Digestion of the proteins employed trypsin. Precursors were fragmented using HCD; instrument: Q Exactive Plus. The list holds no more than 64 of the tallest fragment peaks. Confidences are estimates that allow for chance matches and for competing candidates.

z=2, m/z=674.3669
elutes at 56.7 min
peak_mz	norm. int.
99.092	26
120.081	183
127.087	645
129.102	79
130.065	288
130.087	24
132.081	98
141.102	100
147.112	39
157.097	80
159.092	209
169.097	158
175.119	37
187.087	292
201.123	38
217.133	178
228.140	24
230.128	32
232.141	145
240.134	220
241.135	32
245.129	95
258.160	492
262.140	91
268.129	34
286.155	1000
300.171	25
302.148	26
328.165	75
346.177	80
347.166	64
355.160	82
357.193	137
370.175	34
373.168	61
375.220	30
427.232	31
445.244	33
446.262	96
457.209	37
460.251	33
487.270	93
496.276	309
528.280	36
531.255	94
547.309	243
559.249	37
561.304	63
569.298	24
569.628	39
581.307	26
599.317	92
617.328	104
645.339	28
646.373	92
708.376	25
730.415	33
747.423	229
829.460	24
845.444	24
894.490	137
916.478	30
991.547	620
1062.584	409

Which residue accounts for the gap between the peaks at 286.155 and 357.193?
Delta = 71.038; match: alanine (A) (residue mass 71.037).

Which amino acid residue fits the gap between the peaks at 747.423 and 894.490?
The distance between the peaks is 147.067, which fits the residue mass of phenylalanine (F), 147.068.

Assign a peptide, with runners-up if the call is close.
- VWAPFTVTAIDK [0.99]

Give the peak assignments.
147.11 is y1 | 262.14 is y2 | 375.22 is y3 | 446.26 is y4 | 547.31 is y5 | 646.37 is y6 | 747.42 is y7 | 894.49 is y8 | 991.55 is y9 | 496.28 is y9^2+ | 1062.58 is y10 | 286.16 is b2 | 357.19 is b3 | 129.10 is y1-18 | 130.09 is y1-17 | 487.27 is y9-18^2+ | 258.16 is a2 | 141.10 is internal AP-28 | 169.10 is internal AP | 201.12 is internal TV | 217.13 is internal PF-28 | 245.13 is internal PF | 328.17 is internal PFT-18 | 346.18 is internal PFT | 445.24 is internal PFTV | 617.33 is internal PFTVTA | 120.08 is imm F | 159.09 is imm W

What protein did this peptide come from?
Zinc metalloprotease (CCNA_02914, A0A0H3CAA6), residues 210 to 221.

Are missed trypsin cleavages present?
The peptide contains none.

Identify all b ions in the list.
b2 and b3.

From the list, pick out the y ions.
y1, y2, y3, y4, y5, y6, y7, y8, y9 and y10.